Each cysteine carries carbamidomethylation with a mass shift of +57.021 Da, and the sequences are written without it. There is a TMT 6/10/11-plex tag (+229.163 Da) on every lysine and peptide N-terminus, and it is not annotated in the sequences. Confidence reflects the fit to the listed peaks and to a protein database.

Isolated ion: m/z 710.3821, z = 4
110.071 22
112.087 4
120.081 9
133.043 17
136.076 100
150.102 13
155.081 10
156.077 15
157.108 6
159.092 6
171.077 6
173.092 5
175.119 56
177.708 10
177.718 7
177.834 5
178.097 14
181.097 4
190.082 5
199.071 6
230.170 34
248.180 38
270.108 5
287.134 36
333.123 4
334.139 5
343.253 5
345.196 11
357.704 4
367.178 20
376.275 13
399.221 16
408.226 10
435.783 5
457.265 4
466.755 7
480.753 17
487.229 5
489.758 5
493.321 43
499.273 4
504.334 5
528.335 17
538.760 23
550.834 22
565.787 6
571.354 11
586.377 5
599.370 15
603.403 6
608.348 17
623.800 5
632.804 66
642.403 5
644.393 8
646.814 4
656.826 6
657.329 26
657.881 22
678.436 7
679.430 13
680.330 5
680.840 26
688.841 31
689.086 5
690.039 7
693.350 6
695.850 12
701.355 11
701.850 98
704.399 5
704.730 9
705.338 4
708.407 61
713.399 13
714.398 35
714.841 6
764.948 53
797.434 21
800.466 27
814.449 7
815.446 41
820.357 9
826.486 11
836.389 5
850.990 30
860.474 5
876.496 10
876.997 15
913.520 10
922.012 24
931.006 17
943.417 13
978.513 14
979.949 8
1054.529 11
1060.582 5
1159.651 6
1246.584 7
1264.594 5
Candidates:
1. LGGAADTYCTAITVDDGKPVVTR (0.99)
Molecular formula: C117[13C]8H206N30[15N]2O40S
Share of listed intensity explained: 43%
Observed mass: 2837.499 Da
Residues whose order the peaks leave open: G2-A4, G17-K18, P19-T22
Matched peaks: y1 at 175.119, y5 at 571.354, y7(2+) at 493.321, y8(2+) at 550.834, y9(2+) at 608.348, y10(2+) at 657.881, y11(2+) at 708.407, y12(2+) at 764.948, y13(2+) at 800.466, y14(2+) at 850.990, y15(2+) at 931.006, b1 at 343.253, b4 at 528.335, b5 at 599.370, b6 at 714.398, b7 at 815.446, b8 at 978.513, y1-18 at 157.108, b7-18 at 797.434, int TA-18 at 155.081, int TA at 173.092, int CTA at 333.123, immonium R-17 at 112.087, immonium C(cam) at 133.043, immonium Y at 136.076, tag ion at 230.170

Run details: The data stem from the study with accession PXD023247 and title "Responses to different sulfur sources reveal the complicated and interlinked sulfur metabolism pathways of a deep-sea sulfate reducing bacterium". Organism of origin: Oceanidesulfovibrio marinus. Cells lysed by sonication in 8 M urea; reduced, alkylated, trypsin digested; TMT labelled, pooled; high-pH reverse-phase fractionation; nanoLC-MS/MS on Q Exactive Plus, NSI positive mode, data-dependent acquisition. Sample conditions: run type: fraction series; strain: CS1; material: cells. The proteins were cleaved with trypsin. Fragmentation: HCD; instrument: Q Exactive Plus.